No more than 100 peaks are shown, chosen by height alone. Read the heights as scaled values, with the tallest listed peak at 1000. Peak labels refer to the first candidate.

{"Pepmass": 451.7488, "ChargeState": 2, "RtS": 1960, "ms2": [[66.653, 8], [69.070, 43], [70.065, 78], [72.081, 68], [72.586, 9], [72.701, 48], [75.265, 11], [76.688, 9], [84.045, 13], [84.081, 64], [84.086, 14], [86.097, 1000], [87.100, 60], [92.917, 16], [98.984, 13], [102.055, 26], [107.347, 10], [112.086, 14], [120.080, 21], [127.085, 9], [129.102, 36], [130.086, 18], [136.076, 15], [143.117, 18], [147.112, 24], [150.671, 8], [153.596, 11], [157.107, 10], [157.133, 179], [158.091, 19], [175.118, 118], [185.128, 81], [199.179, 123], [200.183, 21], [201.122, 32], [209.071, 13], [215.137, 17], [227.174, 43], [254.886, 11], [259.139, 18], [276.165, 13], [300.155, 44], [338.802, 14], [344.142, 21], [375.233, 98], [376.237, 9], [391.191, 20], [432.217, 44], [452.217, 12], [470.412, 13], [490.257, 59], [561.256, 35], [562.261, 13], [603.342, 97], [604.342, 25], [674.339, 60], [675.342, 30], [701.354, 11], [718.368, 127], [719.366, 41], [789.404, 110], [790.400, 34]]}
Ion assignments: 175.118 y1, 276.165 y2, 375.233 y3, 490.257 y4, 603.342 y5, 718.368 y6, 789.404 y7, 185.128 b2, 300.155 b3, 157.107 y1-H2O, 158.091 y1-NH3, 259.139 y2-NH3, 157.133 a2, 201.122 internal-VT, 344.142 internal-DLD, 72.081 immonium V, 86.097 immonium L/I, 112.086 immonium R-NH3, 87.100 immonium L/I isotope, 376.237 y3 isotope, 604.342 y5 isotope, 719.366 y6 isotope
Leading candidate: IADLDVTR, near certain, 99%
Modified residues: none | Chemical formula: C38H67N11O14 | Calculated mass: 901.4869 Da | Backbone bonds with an ion: 7 of 7 | From protein: Homoserine dehydrogenase (hom, A0A0K2GJN8) | Protein positions: 43-50 | Organism: Nitrospira moscoviensis | Precursor neutral mass: 901.483 Da

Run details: organism=Nitrospira moscoviensis. The protease here was trypsin. Acquired on Q Exactive.